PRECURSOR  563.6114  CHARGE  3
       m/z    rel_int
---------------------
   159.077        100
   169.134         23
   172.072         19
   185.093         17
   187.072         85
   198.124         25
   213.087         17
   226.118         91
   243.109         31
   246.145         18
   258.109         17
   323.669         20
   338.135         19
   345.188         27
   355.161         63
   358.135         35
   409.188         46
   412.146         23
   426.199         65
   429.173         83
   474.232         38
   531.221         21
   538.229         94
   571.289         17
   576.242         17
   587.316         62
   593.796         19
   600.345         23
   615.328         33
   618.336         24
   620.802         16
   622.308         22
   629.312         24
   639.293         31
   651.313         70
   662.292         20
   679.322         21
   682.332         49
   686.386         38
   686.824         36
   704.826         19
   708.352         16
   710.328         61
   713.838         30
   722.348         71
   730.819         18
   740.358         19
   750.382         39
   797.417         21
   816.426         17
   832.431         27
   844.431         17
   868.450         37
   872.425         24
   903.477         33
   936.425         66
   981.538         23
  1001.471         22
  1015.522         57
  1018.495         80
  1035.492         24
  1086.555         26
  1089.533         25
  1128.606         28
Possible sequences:
1. DAGNAFKKADPQEAIN, 0.99
Modifications: none | Molecular formula: C72H113N21O26 | Calculated monoisotopic mass: 1687.8166 Da | Error: -2.5 ppm | Explained intensity: 37% | Bonds covered: 10 of 15 | Protein's organism: Mus musculus | Neutral mass: 1687.812 Da | Order taken from the database: D1-A2, G3-N4, P11-Q12, I15-N16
What each peak is:
159.08  a2
187.07  b2
243.11  int. AGN
246.15  y2
355.16  int. PQE
358.14  b4
412.15  b5-NH3
426.20  int. PQEA
429.17  b5
576.24  b6
622.31  b12 2+
686.82  b13 2+
713.84  b14-NH3 2+
722.35  b14 2+
832.43  b8
903.48  b9
1001.47  b10-NH3
1018.50  b10

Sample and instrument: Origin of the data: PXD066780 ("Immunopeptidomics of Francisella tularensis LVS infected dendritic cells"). The experiment did not involve protease digestion of the sample. The peptides were measured on Q Exactive.